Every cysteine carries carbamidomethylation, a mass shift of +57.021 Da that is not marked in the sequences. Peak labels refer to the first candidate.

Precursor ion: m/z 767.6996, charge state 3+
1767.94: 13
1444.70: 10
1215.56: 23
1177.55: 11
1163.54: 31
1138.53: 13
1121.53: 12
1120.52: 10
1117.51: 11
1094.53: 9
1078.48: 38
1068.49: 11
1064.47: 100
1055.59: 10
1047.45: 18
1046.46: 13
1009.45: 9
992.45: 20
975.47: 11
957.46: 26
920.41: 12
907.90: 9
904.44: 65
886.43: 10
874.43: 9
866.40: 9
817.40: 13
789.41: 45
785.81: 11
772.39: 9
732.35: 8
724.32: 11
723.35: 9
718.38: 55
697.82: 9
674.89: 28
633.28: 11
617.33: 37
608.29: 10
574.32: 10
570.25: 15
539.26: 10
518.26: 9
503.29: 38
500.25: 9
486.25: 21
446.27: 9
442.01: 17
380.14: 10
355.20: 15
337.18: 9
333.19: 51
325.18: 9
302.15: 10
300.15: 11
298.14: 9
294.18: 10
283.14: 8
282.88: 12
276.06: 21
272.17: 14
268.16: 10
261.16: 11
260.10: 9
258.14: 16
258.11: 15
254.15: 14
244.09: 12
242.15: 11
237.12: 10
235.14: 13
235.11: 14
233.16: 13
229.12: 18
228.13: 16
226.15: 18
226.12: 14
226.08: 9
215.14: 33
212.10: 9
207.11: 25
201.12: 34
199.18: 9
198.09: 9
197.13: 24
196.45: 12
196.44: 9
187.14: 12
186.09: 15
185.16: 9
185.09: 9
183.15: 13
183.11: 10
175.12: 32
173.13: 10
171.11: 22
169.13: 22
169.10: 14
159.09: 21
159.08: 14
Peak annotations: {"y1": 175.12, "y3": 333.19, "y4": 446.27, "y5": 503.29, "y6": 617.33, "y7": 718.38, "y8": 789.41, "y9": 904.44, "y10": 1064.47, "y11": 1163.54, "b3": 254.15, "b4": 355.20, "b5": 518.26, "b6": 633.28, "b8": 817.40, "b9": 874.43, "b10": 975.47, "b11": 1138.53, "y8-NH3": 772.39, "y9-H2O": 886.43, "y10-H2O": 1046.46, "y10-NH3": 1047.45, "b4-H2O": 337.18, "b5-H2O": 500.25, "b10-H2O": 957.46, "b11-H2O": 1120.52, "a3": 226.15, "int(GT)": 159.08, "int(PV-CO)": 169.13, "int(GI)": 171.11, "int(VT-CO)": 173.13, "int(VT-H2O)": 183.11, "int(PV)": 197.13, "int(VT)": 201.12, "int(GIG)": 228.13, "int(DL)": 229.12, "int(LAG)": 242.15, "int(VC)": 260.10, "int(CD)": 276.06, "int(DLA)": 300.15, "int(TYD)": 380.14, "b11-H2O iso1": 1121.53}
Suggested sequence: GPVTYDLAGTYVCDATNGIGTR
Est. probability: 99%
Modified residues: only the fixed ones
Elemental formula: C98H153N27O35S
Calculated mass: 2300.0743 Da
Precursor mass error: +1.2 ppm
Bond coverage: 17 of 21
Source protein: Nectin cell adhesion molecule 1 (NECTIN1, A0A671XPF7)
Location: 301-322
Measured neutral mass: 2300.077 Da
Order not fixed by the main ion series: G1-V3, L7-A8, G20-T21

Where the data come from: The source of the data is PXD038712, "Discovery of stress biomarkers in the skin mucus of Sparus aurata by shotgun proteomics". The sample comes from Sparus aurata. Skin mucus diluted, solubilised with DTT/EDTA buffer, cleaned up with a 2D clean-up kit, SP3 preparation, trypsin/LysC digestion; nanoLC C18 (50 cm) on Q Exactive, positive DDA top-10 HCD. Conditions of this sample: material: skin mucus; treatment: hypoxia. Proteins were cut into peptides with trypsin. MS used: Q Exactive.